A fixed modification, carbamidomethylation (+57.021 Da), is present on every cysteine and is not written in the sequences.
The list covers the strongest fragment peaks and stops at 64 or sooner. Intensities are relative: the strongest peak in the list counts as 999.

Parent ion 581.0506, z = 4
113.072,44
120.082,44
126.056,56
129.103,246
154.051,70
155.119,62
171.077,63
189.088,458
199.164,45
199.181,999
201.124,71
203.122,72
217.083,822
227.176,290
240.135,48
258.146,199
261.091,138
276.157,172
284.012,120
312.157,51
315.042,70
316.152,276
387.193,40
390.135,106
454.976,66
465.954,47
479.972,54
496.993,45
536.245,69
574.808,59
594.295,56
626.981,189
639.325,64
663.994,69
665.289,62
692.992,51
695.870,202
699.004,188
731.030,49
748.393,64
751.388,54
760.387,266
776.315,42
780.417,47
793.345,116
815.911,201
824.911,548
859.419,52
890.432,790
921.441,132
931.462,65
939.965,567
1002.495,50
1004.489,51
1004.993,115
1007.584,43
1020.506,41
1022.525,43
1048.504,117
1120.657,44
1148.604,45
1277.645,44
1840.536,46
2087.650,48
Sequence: LLSEVMEELEKVKQEMEEK 99%
Mods: none; Calculated monoisotopic mass: 2320.1542 Da; Precursor error: +8.2 ppm; Matched intensity: 82%; Source protein: Intraflagellar transport protein 57 homolog (IFT57, Q9NWB7); Residues: 345-363; Taxon: Homo sapiens; Order not shown by the fragments: M16-E17, E18-K19
Assigned peaks: y2 +EK = 276.157; y4 +ME = 536.245; y5 +E = 665.289; y6 +Q = 793.345; y7 +K = 921.441; y8 +V = 1020.506; y9 +K = 1148.604; y9(2+) = 574.808; y10 +E = 1277.645; y10(2+) = 639.325; y11(2+) +L = 695.870; y12(2+) +E = 760.387; y13(2+) +E = 824.911; y14(2+) +M = 890.432; y15(2+) +V = 939.965; y15(3+) = 626.981; y16(2+) +E = 1004.489; y17(3+) +S = 699.004; b2 +LL = 227.176; y1-H2O = 129.103; y2-H2O = 258.146; y3-H2O = 387.193; y6-NH3 = 776.315; y8-H2O = 1002.495; y12-H2O(2+) = 751.388; y13-H2O(2+) = 815.911; a2 = 199.181; int(SE-CO) = 189.088; int(LS) = 201.124; int(SE) = 217.083; int(ME) = 261.091; int(SEV) = 316.152; int(MEE) = 390.135; y16(2+) isotope = 1004.993

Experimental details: The specimen is from Homo sapiens. Digestion was done with trypsin. Peptides were fragmented with HCD.